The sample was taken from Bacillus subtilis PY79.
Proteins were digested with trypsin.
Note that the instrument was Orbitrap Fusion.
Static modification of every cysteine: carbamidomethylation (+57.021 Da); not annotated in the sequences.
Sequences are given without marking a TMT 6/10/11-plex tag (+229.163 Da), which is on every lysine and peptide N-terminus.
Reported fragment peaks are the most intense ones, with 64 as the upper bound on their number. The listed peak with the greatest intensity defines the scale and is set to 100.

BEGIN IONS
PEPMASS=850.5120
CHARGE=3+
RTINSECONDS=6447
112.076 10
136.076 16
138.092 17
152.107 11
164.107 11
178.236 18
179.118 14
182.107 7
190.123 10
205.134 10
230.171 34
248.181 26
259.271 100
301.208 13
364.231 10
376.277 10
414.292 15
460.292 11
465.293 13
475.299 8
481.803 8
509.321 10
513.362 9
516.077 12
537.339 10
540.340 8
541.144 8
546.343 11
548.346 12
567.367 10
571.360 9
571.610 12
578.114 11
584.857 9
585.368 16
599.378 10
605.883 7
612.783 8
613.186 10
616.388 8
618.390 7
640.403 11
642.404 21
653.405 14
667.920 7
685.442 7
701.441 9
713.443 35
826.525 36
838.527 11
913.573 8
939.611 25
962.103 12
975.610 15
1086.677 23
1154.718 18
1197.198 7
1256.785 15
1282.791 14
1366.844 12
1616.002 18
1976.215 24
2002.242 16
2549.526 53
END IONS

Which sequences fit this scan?
AIVEALLYAAGDEGLTKK [99%]

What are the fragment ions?
136.08 imm. Y, 230.17 intact tag, 301.21 b1, 376.28 y1, 414.29 b2, 513.36 b3, 567.37 y6²⁺, 642.40 b4, 685.44 a5, 713.44 b5, 826.53 b6, 939.61 b7, 2549.53 parent

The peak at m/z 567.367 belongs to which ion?
For m/z 567.367, the assignment is y6²⁺: the last 6 residues (EGLTKK), charge 2+.

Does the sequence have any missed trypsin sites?
The enzyme failed to cut after K17, giving a count of 1.